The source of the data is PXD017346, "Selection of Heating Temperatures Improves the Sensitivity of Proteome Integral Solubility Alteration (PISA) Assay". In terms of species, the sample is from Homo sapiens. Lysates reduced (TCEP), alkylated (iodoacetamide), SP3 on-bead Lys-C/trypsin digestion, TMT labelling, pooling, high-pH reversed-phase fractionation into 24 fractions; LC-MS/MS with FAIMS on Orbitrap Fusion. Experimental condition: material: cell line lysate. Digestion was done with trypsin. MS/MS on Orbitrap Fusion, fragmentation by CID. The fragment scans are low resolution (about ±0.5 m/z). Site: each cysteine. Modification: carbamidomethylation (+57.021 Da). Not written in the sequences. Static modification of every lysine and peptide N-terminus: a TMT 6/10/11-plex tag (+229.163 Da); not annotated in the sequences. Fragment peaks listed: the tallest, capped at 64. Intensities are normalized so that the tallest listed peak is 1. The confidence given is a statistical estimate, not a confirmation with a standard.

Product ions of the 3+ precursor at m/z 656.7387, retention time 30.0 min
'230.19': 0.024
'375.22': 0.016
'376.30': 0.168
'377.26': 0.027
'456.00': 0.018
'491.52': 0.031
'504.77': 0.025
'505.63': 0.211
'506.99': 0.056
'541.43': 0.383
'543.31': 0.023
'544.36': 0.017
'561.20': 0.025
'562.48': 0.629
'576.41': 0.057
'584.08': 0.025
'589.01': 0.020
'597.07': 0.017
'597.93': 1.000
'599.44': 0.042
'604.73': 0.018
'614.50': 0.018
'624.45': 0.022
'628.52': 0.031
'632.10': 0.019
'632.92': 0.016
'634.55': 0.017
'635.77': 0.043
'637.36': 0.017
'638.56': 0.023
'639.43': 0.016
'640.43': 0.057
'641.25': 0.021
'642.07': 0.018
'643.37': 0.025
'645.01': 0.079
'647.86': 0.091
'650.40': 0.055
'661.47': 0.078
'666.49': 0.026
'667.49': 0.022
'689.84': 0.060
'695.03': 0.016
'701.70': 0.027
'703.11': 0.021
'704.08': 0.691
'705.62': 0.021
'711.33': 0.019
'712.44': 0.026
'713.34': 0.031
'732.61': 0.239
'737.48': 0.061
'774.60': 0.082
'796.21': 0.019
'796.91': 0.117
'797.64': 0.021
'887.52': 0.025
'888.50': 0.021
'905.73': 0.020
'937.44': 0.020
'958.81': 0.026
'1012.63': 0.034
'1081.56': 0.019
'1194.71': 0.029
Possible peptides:
- RPNGVSAVALLVGEK: 99%
Modifications: only the fixed ones; Chemical formula: C82[13C]8H156N22[15N]2O24; Calculated monoisotopic mass: 1967.1933 Da; Precursor mass error: +0.5 ppm; Intensity explained: 71%; Source protein: Splicing factor C9orf78 (C9orf78, Q9NZ63); Position in protein: 43-57; Species: Homo sapiens; Precursor neutral mass: 1967.194 Da; Order not fixed by the main ion series: R1-V8
Fragment ions: 376.30 is y1, 562.48 is y3, 661.47 is y4, 774.60 is y5, 887.52 is y6, 958.81 is y7, 541.43 is b9^2, 1194.71 is b10, 597.93 is b10^2, 704.08 is b12^2, 732.61 is b13^2, 796.91 is b14^2, 505.63 is y2 or b8^2